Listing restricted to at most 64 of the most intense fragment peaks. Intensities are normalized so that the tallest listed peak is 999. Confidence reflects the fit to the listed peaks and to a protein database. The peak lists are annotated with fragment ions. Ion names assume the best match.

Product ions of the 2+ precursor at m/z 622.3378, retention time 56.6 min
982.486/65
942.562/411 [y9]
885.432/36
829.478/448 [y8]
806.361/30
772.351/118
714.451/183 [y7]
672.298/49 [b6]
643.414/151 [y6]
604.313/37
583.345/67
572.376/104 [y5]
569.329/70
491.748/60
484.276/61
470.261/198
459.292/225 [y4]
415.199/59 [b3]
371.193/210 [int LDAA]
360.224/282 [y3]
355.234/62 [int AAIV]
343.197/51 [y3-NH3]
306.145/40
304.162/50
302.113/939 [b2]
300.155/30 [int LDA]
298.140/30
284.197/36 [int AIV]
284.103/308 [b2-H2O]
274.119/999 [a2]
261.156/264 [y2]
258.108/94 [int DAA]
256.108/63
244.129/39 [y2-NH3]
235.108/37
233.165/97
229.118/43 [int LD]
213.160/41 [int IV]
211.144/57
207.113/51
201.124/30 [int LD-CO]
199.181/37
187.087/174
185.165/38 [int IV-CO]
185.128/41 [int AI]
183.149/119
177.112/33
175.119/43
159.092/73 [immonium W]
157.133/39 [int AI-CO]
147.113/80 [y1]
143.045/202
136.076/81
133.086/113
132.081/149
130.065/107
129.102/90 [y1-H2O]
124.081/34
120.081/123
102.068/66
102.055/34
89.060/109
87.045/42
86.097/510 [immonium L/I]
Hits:
1) DWLDAAIVVNK (99%)
Modifications: none | Calculated mass: 1242.6608 Da | Precursor error: +0.2 ppm | Backbone bonds with an ion: 9 of 10 | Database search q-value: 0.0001 | Organism: Synechocystis sp. | Precursor neutral mass: 1242.661 Da | Order taken from the database: D1-W2

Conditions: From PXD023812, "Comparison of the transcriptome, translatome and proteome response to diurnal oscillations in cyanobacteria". Sample: Synechocystis sp. PCC 6803 substr. GT-I. The sample: strain: PCC 6803 substrain GT-I; material: cells; medium: BG-11; setting: turbidostat photobioreactor, artificial day-night light regime, 7% CO2. Proteins were cut into peptides with trypsin. Setup: Q Exactive HF, HCD.